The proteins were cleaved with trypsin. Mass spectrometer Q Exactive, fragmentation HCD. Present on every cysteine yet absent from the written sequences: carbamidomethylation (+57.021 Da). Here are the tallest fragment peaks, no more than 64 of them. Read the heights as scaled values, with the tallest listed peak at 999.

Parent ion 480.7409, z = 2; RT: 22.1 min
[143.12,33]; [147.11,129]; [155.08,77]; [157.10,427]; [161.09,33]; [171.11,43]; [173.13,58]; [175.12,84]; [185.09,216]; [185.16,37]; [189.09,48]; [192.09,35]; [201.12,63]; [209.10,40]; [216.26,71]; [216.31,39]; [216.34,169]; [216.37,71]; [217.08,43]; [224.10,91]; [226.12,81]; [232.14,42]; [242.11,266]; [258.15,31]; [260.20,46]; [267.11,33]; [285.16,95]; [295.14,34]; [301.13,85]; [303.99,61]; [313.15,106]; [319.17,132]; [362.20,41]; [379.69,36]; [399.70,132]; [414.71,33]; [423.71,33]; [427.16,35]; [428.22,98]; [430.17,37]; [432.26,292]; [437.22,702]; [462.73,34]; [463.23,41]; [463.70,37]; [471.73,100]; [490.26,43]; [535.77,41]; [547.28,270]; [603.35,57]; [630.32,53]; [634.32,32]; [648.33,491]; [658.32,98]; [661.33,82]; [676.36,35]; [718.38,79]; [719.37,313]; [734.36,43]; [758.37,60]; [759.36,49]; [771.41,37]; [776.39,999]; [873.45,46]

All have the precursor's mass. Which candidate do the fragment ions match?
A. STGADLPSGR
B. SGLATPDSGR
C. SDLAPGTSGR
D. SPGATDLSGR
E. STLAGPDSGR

(D)
Compare the matched b and y ions: 6 for A, 6 for B, 5 for C, 13 for D and 6 for E.

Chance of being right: 99%
Annotated peaks:
| m/z | ion |
|---|---|
| 155.08 | int(PG) |
| 157.10 | a2 |
| 173.13 | int(LS-CO) |
| 175.12 | y1 |
| 185.09 | b2 |
| 189.09 | int(TD-CO) |
| 201.12 | int(LS) |
| 217.08 | int(TD) |
| 224.10 | b3-H2O |
| 226.12 | int(PGA) |
| 232.14 | y2 |
| 242.11 | b3 |
| 258.15 | int(LSG) |
| 285.16 | a4 |
| 295.14 | b4-H2O |
| 313.15 | b4 |
| 319.17 | y3 |
| 379.69 | y8-H2O 2+ |
| 428.22 | y9-H2O 2+ |
| 432.26 | y4 |
| 437.22 | y9 2+ |
| 471.73 | parent-H2O 2+ |
| 547.28 | y5 |
| 630.32 | y6-H2O |
| 648.33 | y6 |
| 719.37 | y7 |
| 758.37 | y8-H2O |
| 759.36 | y8-NH3 |
| 776.39 | y8 |
| 873.45 | y9 |